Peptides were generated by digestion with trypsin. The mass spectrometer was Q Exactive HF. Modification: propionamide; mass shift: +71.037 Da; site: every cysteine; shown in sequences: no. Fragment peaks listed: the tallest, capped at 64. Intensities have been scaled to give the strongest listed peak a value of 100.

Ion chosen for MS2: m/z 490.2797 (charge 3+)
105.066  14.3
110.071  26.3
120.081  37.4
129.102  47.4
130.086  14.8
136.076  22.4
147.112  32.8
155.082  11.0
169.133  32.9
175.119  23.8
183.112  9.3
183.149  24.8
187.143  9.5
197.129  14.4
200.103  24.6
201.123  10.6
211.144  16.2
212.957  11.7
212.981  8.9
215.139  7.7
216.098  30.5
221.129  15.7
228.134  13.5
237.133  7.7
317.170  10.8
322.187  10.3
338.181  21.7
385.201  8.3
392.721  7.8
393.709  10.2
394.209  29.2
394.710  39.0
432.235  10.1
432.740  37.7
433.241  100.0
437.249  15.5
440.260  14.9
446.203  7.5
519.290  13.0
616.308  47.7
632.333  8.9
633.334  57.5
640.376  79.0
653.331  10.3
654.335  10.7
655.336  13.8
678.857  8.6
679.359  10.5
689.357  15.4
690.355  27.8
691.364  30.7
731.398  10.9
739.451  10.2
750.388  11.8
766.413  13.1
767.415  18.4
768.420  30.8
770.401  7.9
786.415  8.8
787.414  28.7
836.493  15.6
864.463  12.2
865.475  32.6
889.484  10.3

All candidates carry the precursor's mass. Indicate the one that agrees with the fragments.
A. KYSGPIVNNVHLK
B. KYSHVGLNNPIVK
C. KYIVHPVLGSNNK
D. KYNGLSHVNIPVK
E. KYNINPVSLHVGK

E, peptide KYNINPVSLHVGK.

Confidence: 0.99
Ion assignments: 110.07 (immonium H); 129.10 (y1-H2O); 130.09 (y1-NH3); 136.08 (immonium Y); 147.11 (y1); 317.17 (b5++); 338.18 (SLH internal); 437.25 (VSLH internal); 440.26 (y4); 519.29 (b4); 616.31 (b5-NH3); 633.33 (b5); 640.38 (y6); 739.45 (y7); 836.49 (y8)